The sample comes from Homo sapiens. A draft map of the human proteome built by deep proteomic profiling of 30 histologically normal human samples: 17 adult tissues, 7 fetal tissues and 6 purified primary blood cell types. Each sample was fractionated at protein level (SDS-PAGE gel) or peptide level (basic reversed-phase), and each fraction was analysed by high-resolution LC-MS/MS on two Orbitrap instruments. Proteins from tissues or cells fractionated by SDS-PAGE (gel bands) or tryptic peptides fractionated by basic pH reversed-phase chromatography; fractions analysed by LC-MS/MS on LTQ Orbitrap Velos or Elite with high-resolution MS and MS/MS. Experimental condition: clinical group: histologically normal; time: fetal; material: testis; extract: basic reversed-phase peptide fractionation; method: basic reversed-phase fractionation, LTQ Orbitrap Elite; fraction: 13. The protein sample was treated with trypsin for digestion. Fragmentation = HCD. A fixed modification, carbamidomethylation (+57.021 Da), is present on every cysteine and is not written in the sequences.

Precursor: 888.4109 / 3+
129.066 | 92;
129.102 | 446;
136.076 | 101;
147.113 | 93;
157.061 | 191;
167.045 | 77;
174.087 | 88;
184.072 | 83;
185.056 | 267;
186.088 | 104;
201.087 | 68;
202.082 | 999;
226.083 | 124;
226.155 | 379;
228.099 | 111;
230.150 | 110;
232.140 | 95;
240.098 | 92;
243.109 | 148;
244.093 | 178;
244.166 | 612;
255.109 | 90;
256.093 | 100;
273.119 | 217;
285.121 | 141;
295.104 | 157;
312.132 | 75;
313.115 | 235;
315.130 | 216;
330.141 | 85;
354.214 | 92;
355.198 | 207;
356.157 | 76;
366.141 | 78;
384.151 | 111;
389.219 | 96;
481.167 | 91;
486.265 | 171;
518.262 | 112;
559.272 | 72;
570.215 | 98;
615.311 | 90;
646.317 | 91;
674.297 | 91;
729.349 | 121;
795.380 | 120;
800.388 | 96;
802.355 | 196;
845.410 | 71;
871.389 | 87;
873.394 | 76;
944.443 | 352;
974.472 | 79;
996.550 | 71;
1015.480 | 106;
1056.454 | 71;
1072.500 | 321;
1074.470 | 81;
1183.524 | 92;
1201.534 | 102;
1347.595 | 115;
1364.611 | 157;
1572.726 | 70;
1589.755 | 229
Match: SNAGADAETKEPKYEGAGSANENQPK (0.99)
Elemental formula: C109H171N33O45 | Precursor mass error: +0.1 ppm | Matched intensity: 82% | Bonds covered: 16 of 25 | Protein's organism: Homo sapiens | Observed mass: 2662.211 Da | Residues whose order the peaks leave open: S1-N2, A5-E8, T9-E11, P12-K13, G18-S19, N23-Q24
Explained peaks: 129.07 (internal AG) | 129.10 (y(1)-H2O+) | 136.08 (Y immonium) | 147.11 (y(1)+) | 174.09 (a(2)+) | 184.07 (b(2)-H2O+) | 185.06 (b(2)-NH3+) | 186.09 (internal NA) | 201.09 (internal AE) | 202.08 (b(2)+) | 226.08 (internal NE-H2O) | 226.16 (y(2)-H2O+) | 230.15 (internal TK) | 243.11 (internal NQ) | 244.09 (internal NE) | 244.17 (y(2)+) | 255.11 (b(3)-H2O+) | 256.09 (b(3)-NH3+) | 273.12 (b(3)+) | 312.13 (b(4)-H2O+) | 313.12 (b(4)-NH3+) | 315.13 (internal ANE) | 330.14 (b(4)+) | 354.21 (y(3)-H2O+) | 355.20 (y(3)-NH3+) | 384.15 (b(5)-NH3+) | 389.22 (internal PKY) | 486.27 (y(4)+) | 518.26 (internal EPKY) | 570.22 (b(7)-NH3+) | 615.31 (y(5)+) | 646.32 (internal PKYEGA) | 674.30 (y(13)-NH3++) | 729.35 (y(6)+) | 795.38 (y(15)++) | 800.39 (y(7)+) | 944.44 (y(9)+) | 974.47 (y(18)++) | 1015.48 (y(10)+) | 1056.45 (b(11)-H2O+) | 1072.50 (y(11)+) | 1074.47 (b(11)+) | 1183.52 (y(12)-H2O+) | 1201.53 (y(12)+) | 1364.61 (y(13)+) | 1572.73 (y(15)-NH3+) | 1589.76 (y(15)+)